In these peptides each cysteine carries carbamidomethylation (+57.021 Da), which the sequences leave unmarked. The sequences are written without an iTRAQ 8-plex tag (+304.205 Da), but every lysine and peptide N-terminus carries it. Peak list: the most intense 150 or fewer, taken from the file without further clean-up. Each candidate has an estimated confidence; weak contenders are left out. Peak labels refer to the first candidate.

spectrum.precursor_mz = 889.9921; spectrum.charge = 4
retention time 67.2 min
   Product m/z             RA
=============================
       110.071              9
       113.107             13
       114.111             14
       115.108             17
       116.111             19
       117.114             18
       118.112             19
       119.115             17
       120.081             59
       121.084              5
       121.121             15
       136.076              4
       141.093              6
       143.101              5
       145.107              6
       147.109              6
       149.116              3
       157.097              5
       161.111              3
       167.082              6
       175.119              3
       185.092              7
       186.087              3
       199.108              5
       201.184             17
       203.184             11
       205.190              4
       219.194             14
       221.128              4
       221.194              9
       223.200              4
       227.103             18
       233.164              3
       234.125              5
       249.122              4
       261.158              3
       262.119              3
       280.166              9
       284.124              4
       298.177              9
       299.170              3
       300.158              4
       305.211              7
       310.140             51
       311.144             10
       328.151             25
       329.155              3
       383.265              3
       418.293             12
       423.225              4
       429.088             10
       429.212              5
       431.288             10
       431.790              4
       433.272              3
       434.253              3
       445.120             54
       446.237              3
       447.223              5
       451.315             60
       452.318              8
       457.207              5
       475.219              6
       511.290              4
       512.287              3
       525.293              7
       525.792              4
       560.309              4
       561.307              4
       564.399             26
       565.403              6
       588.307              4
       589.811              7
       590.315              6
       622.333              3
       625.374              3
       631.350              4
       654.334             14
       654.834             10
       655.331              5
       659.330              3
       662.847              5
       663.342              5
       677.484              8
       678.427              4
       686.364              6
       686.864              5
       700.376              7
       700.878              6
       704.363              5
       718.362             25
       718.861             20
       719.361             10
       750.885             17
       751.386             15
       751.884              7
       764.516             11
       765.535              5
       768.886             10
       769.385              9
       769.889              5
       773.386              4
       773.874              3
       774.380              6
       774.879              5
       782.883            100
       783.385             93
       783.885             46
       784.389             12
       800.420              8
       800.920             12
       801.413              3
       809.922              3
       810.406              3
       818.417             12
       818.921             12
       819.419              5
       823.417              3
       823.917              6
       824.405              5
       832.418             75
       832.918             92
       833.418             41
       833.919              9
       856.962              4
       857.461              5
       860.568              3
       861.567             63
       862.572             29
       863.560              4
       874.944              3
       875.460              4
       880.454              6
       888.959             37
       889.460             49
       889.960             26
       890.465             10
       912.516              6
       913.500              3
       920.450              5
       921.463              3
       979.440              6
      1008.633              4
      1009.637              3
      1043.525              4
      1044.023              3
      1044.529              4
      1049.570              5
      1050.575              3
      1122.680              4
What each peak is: 451.32 y1, 564.40 y2, 677.48 y3, 764.52 y4, 861.57 y5, 431.29 y5(2+), 1008.63 y6, 1122.68 y7, 418.29 b1, 912.52 b5, 1049.57 b6, 525.29 b6(2+), 589.81 b7(2+), 654.33 b8(2+), 718.36 b9(2+), 782.88 b10(2+), 832.42 b11(2+), 773.87 b10-H2O(2+), 823.42 b11-H2O(2+), 880.45 b12-NH3(2+), 1043.53 b15-H2O(2+), 157.10 internal PS-CO, 167.08 internal PS-H2O, 185.09 internal PS, 186.09 internal AN, 199.11 internal PE-CO, 221.13 internal TF-CO, 227.10 internal PE, 233.16 internal FL-CO, 234.13 internal NF-CO, 249.12 internal TF, 261.16 internal FL, 262.12 internal NF, 280.17 internal PSL-H2O, 298.18 internal PSL, 299.17 internal LAN, 310.14 internal PET-H2O, 328.15 internal PET, 446.24 internal FLAN, 475.22 internal PETF, 588.31 internal PETFL, 659.33 internal PETFLA, 110.07 Imm-H, 305.21 cleaved tag, 113.11 reporter ion, 114.11 reporter ion, 115.11 reporter ion, 116.11 reporter ion, 117.11 reporter ion, 118.11 reporter ion, 119.12 reporter ion, 121.12 reporter ion, 311.14 internal PET-H2O iso1, 329.16 internal PET iso1, 431.79 y5(2+) iso1, 452.32 y1 iso1, 525.79 b6(2+) iso1, 565.40 y2 iso1, 590.32 b7(2+) iso1, 654.83 b8(2+) iso1, 655.33 b8(2+) iso2, 718.86 b9(2+) iso1, 719.36 b9(2+) iso2, 783.39 b10(2+) iso1, 783.89 b10(2+) iso2, 784.39 b10(2+) iso3, 823.92 b11-H2O(2+) iso1, 832.92 b11(2+) iso1, 833.42 b11(2+) iso2, 833.92 b11(2+) iso3, 862.57 y5 iso1, 1009.64 y6 iso1, 1044.02 b15-H2O(2+) iso1, 1044.53 b15-H2O(2+) iso2, 1050.58 b6 iso1
Candidate: IM[+15.9949]LSFHEEQEVLPETFLANFPSLIK (90%)
Chemical formula: C151[13C]14H258N36[15N]2O46S | Precursor mass error: +6.9 ppm | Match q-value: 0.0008 | Observed mass: 3555.939 Da | Order not shown by the fragments: M2-F5, L12-A18

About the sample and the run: Sample from Rattus rattus. The sample: material: INS-1E insulinoma cells; strain: INS-1E. Digested with trypsin. Fragmentation was carried out by HCD, with LTQ Orbitrap Velos as the instrument.